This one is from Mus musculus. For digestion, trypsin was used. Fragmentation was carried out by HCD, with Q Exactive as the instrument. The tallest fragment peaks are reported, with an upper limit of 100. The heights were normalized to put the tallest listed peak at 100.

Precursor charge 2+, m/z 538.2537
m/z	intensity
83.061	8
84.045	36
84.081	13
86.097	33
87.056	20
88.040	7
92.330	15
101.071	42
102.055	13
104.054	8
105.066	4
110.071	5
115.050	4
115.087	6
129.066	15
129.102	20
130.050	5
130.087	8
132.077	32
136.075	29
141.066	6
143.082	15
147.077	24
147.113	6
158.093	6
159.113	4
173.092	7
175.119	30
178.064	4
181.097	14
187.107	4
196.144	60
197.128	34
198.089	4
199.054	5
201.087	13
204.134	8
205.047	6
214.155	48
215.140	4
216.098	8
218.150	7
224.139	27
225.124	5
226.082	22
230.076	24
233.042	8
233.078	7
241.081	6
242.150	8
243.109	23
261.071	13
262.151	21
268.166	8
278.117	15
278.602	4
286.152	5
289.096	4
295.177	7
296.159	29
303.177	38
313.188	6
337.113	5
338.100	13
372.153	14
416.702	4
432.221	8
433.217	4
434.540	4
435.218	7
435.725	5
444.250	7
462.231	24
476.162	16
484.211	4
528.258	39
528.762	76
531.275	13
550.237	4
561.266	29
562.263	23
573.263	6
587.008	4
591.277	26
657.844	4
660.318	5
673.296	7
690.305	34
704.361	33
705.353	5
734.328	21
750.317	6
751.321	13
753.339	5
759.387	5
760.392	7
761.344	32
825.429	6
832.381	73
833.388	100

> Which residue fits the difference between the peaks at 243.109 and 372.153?
Spacing 129.044 -> glutamate (E), residue mass 129.043.

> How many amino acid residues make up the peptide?
9 residues long.

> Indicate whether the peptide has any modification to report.
No, there is none to report.

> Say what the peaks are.
- 175.119: y1
- 262.151: y2
- 462.231: y4
- 591.277: y5
- 704.361: y6
- 833.388: y7
- 243.109: b2
- 372.153: b3
- 158.093: y1-NH3
- 573.263: y5-H2O
- 226.082: b2-NH3
- 87.056: a1
- 84.045: E-H2O immonium
- 86.097: L/I immonium
- 101.071: Q immonium
- 102.055: E immonium

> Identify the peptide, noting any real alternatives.
NQELEAESR
Confidence in the match: confident
Apparently also in the isolation window: QLAAEEEQR (2+), giving b2 242.150, y2 303.177, b3 313.188, y3 432.221, y4 561.266, y5 690.305, y6 761.344, y7 832.381